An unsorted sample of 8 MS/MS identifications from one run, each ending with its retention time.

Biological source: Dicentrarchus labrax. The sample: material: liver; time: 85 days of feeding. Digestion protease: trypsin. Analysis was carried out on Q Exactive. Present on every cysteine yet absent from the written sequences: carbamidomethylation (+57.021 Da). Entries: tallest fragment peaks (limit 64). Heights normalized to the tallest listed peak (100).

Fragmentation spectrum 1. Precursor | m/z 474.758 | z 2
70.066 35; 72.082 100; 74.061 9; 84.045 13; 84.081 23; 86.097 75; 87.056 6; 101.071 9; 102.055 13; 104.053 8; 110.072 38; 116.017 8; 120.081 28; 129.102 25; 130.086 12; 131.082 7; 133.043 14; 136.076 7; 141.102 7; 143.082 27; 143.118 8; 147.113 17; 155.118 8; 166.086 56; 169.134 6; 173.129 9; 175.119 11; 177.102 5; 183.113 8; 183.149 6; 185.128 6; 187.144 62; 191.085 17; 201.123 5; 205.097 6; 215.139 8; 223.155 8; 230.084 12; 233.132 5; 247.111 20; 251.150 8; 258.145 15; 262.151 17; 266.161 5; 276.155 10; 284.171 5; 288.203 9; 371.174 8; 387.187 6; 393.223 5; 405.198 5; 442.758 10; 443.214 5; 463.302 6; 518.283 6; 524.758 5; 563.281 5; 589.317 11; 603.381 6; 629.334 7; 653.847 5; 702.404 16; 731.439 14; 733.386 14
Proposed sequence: VM(ox)IALEEK - confident, 99%
Labelled peaks: 72.082 [V immonium], 86.097 [L/I immonium], 129.102 [y1-H2O], 84.081 [K-NH3 immonium], 247.111 [b2], 147.113 [y1], 702.404 [y6], 258.145 [y2-H2O], 102.055 [E immonium], 84.045 [E-H2O immonium], 130.086 [y1-NH3], 589.317 [y5], 442.758 [parent-CH4SO++], 276.155 [y2], 104.053 [M immonium], 183.113 [b2-CH4SO], 387.187 [y3-H2O], 518.283 [y4], 405.198 [y3], 443.214 [internal-ALEE]
Retention time: 45.3 min

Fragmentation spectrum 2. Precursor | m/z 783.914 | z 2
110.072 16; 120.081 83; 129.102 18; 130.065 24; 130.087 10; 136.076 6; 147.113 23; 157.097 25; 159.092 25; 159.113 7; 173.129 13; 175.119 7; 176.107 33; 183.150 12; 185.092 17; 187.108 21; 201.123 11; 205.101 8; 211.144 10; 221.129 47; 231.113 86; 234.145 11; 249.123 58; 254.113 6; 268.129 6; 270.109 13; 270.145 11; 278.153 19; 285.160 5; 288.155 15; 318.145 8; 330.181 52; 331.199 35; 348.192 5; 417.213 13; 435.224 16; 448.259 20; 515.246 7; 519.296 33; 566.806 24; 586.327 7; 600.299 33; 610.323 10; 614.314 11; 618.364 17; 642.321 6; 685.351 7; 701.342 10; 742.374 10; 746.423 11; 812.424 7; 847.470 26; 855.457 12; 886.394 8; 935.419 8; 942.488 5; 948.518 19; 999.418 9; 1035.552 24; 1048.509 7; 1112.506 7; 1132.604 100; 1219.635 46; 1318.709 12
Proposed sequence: FTVSPSTTQVAGIMK - confident, 99%
Labelled peaks: 1132.604 [y11], 231.113 [b2-H2O], 120.081 [F immonium], 249.123 [b2], 330.181 [b3-H2O], 221.129 [a2], 1219.635 [y12], 519.296 [y5], 847.470 [y8], 157.097 [internal-SP-CO], 1035.552 [y10], 566.806 [y11++], 147.113 [y1], 187.108 [internal-VS], 448.259 [y4], 278.153 [y2], 948.518 [y9], 129.102 [y1-H2O], 185.092 [internal-SP], 618.364 [y6], 435.224 [b4], 288.155 [internal-TVS], 417.213 [b4-H2O], 173.129 [internal-TV-CO], 1318.709 [y13], 201.123 [internal-TV], 270.145 [internal-TVS-H2O], 746.423 [y7], 614.314 [internal-PSTTQV], 130.087 [y1-NH3], 610.323 [y12++], 515.246 [internal-PSTTQ], 159.113 [internal-VS-CO], 348.192 [b3]
Retention time: 84.5 min

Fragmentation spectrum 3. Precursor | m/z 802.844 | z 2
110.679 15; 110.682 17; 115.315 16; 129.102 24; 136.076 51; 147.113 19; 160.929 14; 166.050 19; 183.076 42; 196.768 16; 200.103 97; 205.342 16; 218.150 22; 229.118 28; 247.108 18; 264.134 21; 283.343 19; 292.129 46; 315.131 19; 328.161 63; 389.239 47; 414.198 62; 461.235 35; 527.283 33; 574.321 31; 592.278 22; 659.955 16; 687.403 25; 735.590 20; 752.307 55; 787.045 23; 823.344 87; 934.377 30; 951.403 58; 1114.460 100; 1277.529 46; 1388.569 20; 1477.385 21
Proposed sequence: AQQYYQACMNEAK - confident, 99%
Labelled peaks: 1114.460 [y9], 200.103 [b2], 823.344 [y7], 328.161 [b3], 951.403 [y8], 752.307 [y6], 136.076 [Y immonium], 292.129 [internal-QY], 1277.529 [y10], 183.076 [b2-NH3], 461.235 [y4], 934.377 [y8-NH3], 129.102 [y1-H2O], 592.278 [y5], 218.150 [y2], 264.134 [internal-QY-CO], 1388.569 [y11-NH3], 315.131 [internal-NEA], 147.113 [y1]
Retention time: 37.5 min

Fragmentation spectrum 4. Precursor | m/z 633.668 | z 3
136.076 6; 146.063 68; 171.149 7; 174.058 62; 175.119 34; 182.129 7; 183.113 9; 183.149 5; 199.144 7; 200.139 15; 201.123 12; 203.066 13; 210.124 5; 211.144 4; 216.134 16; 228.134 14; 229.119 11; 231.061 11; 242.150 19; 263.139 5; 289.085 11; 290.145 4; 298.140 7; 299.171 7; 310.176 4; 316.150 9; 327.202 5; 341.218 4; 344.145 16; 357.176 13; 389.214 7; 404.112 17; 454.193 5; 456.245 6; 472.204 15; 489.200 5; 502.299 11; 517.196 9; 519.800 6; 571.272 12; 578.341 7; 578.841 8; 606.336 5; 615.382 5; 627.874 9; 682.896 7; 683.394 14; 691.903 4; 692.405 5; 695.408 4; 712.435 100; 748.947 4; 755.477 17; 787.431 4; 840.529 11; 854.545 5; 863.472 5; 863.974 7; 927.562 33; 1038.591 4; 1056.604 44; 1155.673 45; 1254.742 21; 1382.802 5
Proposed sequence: (ac)-MDDIQVVESKPLLVDR - confident, 99%
Labelled peaks: 712.435 [y6], 146.063 [a1], 174.058 [b1], 1155.673 [y10], 1056.604 [y9], 175.119 [y1], 927.562 [y8], 1254.742 [y11], 242.150 [internal-IQ], 404.112 [b3], 344.145 [internal-DDI], 216.134 [internal-SK], 472.204 [internal-DDIQ], 200.139 [internal-QV-CO], 683.394 [y12-NH3++], 228.134 [internal-QV], 357.176 [internal-DIQ], 203.066 [internal-DD-CO], 201.123 [internal-DI-CO], 229.119 [internal-DI], 289.085 [b2], 231.061 [internal-DD], 840.529 [y7], 502.299 [y4], 627.874 [y11++], 316.150 [internal-VES], 517.196 [b4], 578.841 [y10++ iso1], 171.149 [internal-VV-CO], 389.214 [y3], 578.341 [y10++], 863.974 [y15++ iso1], 298.140 [internal-VES-H2O], 682.896 [y12-H2O++], 199.144 [internal-VV], 519.800 [y9-H2O++], 456.245 [internal-DIQV], 489.200 [a4], 327.202 [internal-QVV], 183.149 [internal-PL-CO], 692.405 [y12++ iso1], 615.382 [y5], 863.472 [y15++], 1382.802 [y12], 1038.591 [y9-H2O], 691.903 [y12++], 211.144 [internal-PL], 290.145 [y2], 341.218 [internal-IQV], 695.408 [y6-NH3]
Retention time: 118.3 min

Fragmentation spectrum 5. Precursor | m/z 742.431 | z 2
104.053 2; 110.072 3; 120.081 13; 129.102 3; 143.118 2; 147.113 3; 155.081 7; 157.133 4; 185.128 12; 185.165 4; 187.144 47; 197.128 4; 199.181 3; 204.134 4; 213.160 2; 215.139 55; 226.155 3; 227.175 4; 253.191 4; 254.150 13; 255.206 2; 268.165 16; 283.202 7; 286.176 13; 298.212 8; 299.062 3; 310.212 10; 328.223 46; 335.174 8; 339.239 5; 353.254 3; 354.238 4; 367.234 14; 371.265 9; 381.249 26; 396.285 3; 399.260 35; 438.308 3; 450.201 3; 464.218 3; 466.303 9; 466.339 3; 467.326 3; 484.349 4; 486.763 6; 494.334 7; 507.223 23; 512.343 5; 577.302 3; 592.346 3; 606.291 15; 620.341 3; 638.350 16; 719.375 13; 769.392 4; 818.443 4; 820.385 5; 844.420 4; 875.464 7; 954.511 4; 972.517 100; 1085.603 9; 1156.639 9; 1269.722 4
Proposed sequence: TLLALPGVLVGDMGK - confident, 99%
Labelled peaks: 972.517 [y10], 215.139 [b2], 187.144 [a2], 328.223 [b3], 399.260 [b4], 381.249 [b4-H2O], 507.223 [y5], 268.165 [internal-LPG], 606.291 [y6], 367.234 [internal-LPGV], 719.375 [y7], 254.150 [internal-PGV], 185.128 [internal-LA], 310.212 [b3-H2O], 466.303 [internal-PGVLV], 1085.603 [y11], 1156.639 [y12], 371.265 [a4], 298.212 [internal-LLA], 335.174 [y3], 875.464 [y9], 155.081 [internal-PG], 494.334 [b5-H2O], 486.763 [y10++], 512.343 [b5], 954.511 [y10-H2O], 185.165 [internal-VL-CO], 157.133 [internal-LA-CO], 1269.722 [y13], 484.349 [a5], 227.175 [internal-LL], 204.134 [y2], 818.443 [y8], 197.128 [b2-H2O], 450.201 [y4], 129.102 [y1-H2O], 147.113 [y1], 199.181 [internal-LL-CO], 213.160 [internal-VL], 104.053 [M immonium]
Retention time: 139.4 min

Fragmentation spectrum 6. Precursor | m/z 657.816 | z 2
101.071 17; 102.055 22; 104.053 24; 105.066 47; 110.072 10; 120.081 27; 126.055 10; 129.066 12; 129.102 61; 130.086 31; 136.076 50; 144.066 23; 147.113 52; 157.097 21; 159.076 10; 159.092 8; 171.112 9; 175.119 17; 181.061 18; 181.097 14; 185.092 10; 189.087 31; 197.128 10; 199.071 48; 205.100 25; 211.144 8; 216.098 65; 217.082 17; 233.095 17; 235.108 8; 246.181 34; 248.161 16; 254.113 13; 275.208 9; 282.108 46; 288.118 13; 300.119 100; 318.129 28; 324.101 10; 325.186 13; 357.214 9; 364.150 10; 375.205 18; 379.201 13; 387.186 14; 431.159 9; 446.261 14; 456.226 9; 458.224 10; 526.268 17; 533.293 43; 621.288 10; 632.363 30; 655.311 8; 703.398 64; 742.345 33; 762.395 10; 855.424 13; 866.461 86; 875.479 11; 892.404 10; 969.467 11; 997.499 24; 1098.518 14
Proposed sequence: DTTMYAVSAEVK - confident, 99%
Labelled peaks: 300.119 [b3-H2O], 866.461 [y8], 703.398 [y7], 129.102 [y1-H2O], 147.113 [y1], 136.076 [Y immonium], 199.071 [b2-H2O], 533.293 [y5], 246.181 [y2], 189.087 [a2], 130.086 [y1-NH3], 632.363 [y6], 318.129 [b3], 205.100 [internal-TM-CO], 104.053 [M immonium], 997.499 [y9], 102.055 [E immonium], 217.082 [b2], 233.095 [internal-TM], 446.261 [y4], 387.186 [internal-VSAE], 288.118 [internal-SAE], 159.076 [internal-SA], 357.214 [y3-H2O], 171.112 [internal-AV], 431.159 [b4-H2O], 235.108 [internal-YA]
Retention time: 64.9 min

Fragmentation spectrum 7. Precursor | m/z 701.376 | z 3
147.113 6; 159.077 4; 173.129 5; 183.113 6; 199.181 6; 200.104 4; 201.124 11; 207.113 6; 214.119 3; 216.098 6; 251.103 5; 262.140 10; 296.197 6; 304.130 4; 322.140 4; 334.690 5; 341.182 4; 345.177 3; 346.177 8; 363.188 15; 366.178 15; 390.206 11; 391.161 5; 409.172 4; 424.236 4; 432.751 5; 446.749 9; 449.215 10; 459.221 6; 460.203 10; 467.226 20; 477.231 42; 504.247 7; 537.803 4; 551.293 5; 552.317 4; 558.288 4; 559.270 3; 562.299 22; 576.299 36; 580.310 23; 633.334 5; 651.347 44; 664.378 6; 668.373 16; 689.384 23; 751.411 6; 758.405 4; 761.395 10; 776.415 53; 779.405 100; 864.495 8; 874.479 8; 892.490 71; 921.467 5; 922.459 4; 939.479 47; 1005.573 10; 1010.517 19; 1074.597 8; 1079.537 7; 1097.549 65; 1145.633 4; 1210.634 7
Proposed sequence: DIHTLAQLISAYSLVNTDK - confident, 99%
Labelled peaks: 779.405 [b7], 892.490 [b8], 1097.549 [y10], 776.415 [y7], 939.479 [y8], 651.347 [b6], 477.231 [y4], 576.299 [y5], 580.310 [b5], 689.384 [y6], 562.299 [b5-H2O], 467.226 [b4], 1010.517 [y9], 363.188 [y3], 366.178 [b3], 390.206 [b7++], 201.124 [a2], 1005.573 [b9], 449.215 [b4-H2O], 761.395 [b7-H2O], 460.203 [y4-NH3], 262.140 [y2], 446.749 [b8++], 874.479 [b8-H2O], 1074.597 [b10-H2O], 864.495 [a8], 1210.634 [y11], 1079.537 [y10-H2O], 147.113 [y1], 459.221 [y4-H2O], 216.098 [internal-NT], 751.411 [a7], 633.334 [b6-H2O], 921.467 [y8-H2O], 251.103 [internal-YS], 322.140 [internal-SAY], 1145.633 [b11-H2O], 200.104 [internal-AQ], 922.459 [y8-NH3], 758.405 [y7-H2O], 159.077 [internal-SA], 537.803 [b10-H2O++], 409.172 [internal-SAYS], 304.130 [internal-SAY-H2O], 558.288 [y5-H2O], 552.317 [a5], 214.119 [internal-VN], 559.270 [y5-NH3], 345.177 [y3-H2O]
Retention time: 144.8 min

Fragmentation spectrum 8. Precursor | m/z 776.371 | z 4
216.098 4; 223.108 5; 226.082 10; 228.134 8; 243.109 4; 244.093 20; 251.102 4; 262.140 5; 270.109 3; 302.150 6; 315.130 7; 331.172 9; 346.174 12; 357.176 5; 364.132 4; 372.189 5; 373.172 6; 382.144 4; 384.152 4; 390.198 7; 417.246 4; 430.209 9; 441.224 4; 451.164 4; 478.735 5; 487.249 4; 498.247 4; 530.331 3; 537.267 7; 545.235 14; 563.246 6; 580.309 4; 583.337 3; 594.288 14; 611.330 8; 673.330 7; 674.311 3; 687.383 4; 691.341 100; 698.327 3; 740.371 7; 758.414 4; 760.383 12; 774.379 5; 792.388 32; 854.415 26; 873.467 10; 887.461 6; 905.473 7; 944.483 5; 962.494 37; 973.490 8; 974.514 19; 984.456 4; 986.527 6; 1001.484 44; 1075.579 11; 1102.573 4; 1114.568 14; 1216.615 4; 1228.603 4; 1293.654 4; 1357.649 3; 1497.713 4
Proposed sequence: GVFHGIENFINEASYMSMLGLTPGFQDK - confident, 99%
Labelled peaks: 691.341 [y6], 1001.484 [b9], 962.494 [y9], 792.388 [y7], 854.415 [b8], 244.093 [internal-EN], 1114.568 [b10], 594.288 [y5], 545.235 [internal-PGFQD], 346.174 [y6++], 1075.579 [y10], 226.082 [internal-EN-H2O], 430.209 [internal-PGFQ], 973.490 [a9], 611.330 [b6], 228.134 [internal-IN], 740.371 [b7], 537.267 [y4], 315.130 [internal-NEA], 905.473 [y8], 390.198 [y3], 673.330 [y6-H2O], 373.172 [y3-NH3], 302.150 [internal-PGF], 887.461 [y8-H2O], 262.140 [y2], 944.483 [y9-H2O], 223.108 [internal-SY-CO], 357.176 [internal-IEN], 774.379 [y7-H2O], 372.189 [y3-H2O], 382.144 [internal-SYM], 1293.654 [y12], 441.224 [b4], 251.102 [internal-SY], 1228.603 [b11], 984.456 [b9-NH3], 1497.713 [b14-H2O], 498.247 [b5], 216.098 [internal-EN-CO], 364.132 [internal-SYM-H2O], 583.337 [a6], 1357.649 [b12], 674.311 [y6-NH3]
Retention time: 147.0 min